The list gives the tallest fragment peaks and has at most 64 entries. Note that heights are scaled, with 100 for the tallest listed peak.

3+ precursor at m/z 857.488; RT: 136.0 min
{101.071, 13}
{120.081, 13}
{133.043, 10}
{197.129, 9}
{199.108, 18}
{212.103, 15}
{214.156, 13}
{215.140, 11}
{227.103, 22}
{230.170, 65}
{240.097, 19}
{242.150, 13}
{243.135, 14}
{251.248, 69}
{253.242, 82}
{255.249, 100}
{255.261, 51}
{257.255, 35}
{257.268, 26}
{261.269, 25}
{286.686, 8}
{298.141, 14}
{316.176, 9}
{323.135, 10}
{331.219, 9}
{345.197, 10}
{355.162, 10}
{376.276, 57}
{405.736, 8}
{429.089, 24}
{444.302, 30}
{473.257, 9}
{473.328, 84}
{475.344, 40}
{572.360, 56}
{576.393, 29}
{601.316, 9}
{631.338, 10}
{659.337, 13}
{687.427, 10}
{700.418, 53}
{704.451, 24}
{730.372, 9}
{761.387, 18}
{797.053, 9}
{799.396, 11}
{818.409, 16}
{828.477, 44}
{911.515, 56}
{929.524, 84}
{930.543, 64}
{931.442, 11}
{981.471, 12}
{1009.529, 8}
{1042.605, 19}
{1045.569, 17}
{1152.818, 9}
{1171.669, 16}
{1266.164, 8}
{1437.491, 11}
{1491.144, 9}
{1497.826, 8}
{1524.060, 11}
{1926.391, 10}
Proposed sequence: [TMT6plex]-TLQQQTIQIEIDPEQTVK[TMT6plex] 0.99
Modifications: a TMT 6/10/11-plex tag on the N-terminus and a TMT 6/10/11-plex tag on K18; Monoisotopic mass: 2569.4369 Da; Protein's organism: Cyprinodon variegatus; Order not shown by the fragments: Q8-I11, P13-E14
Assigned peaks:
  101.071 Q immonium
  230.170 tag ion
  331.219 b1
  355.162 internal PEQ
  376.276 y1
  444.302 b2
  475.344 y2
  572.360 b3
  576.393 y3
  687.427 y4-NH3
  700.418 b4
  704.451 y4
  828.477 b5
  911.515 b6-H2O
  929.524 b6
  930.543 y6
  1042.605 b7
  1045.569 y7

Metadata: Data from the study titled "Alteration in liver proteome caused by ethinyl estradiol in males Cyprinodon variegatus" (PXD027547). The sample was sourced from Cyprinodon variegatus. Experimental condition: run type: fraction series; material: liver; sex: male; TMT mix: 5 ethinyl estradiol 100 ng/L pools and 5 solvent control (DMSO) pools; time: 7 days exposure. The peptides result from digestion with trypsin. Spectra from LTQ Orbitrap Elite.